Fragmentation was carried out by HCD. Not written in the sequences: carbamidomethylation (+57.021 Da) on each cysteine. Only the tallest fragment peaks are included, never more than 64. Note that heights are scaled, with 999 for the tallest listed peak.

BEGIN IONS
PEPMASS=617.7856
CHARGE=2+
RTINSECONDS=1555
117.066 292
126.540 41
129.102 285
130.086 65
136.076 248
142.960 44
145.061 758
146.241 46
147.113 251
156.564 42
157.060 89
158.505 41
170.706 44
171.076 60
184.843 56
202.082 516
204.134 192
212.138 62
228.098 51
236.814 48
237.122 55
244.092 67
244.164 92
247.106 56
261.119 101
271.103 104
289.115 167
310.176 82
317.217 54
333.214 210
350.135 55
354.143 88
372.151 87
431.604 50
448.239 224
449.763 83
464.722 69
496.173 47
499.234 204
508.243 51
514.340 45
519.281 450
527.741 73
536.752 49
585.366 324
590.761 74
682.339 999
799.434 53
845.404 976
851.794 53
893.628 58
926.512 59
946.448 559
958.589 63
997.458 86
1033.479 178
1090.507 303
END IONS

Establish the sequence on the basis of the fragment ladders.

Precursor (2+) at m/z 617.7856: neutral mass 1233.557 Da.

y ladder from the C-terminus, baseline water + proton = 19.018:
y1 147.113: +128.095 = K
y3 333.214: +186.101 = a gap that may be S + V (this step gives no order)
y4 448.239: +115.025 = D
y5 519.281: +71.042 = A
y6 682.339: +163.058 = Y
y7 845.404: +163.065 = Y
y8 946.448: +101.044 = T
y9 1033.479: +87.031 = S
y10 1090.507: +57.028 = G
Beyond the last y ion, up to the whole peptide (MH+): 144.06 = a gap that may be G + S (this step gives no order)

b ions read from the N-terminal end; the starting point is a proton (1.007):
b2 145.061: +144.054 = a gap that may be G + S (this step gives no order)
b3 202.082: +57.021 = G
b4 289.115: +87.033 = S

Putting the steps together: [gap 144.054]GSTYYAD[gap 186.101]K. This is not a full sequence.

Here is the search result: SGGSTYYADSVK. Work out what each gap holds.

SG accounts for the 144.054 gap (calc. 144.053).
SV accounts for the 186.101 gap (calc. 186.100).
Calculated mass 1233.551 Da; observed 1233.557 Da.

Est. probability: 0.99
Peaks accounted for: 147.113 is y1 | 333.214 is y3 | 448.239 is y4 | 519.281 is y5 | 682.339 is y6 | 845.404 is y7 | 946.448 is y8 | 1033.479 is y9 | 1090.507 is y10 | 145.061 is b2 | 202.082 is b3 | 289.115 is b4 | 129.102 is y1-H2O | 130.086 is y1-NH3 | 464.722 is y8-H2O²⁺ | 508.243 is y9-H2O²⁺ | 536.752 is y10-H2O²⁺ | 271.103 is b4-H2O | 372.151 is b5-H2O | 117.066 is a2 | 261.119 is a4 | 350.135 is int(YAD) | 136.076 is Imm-Y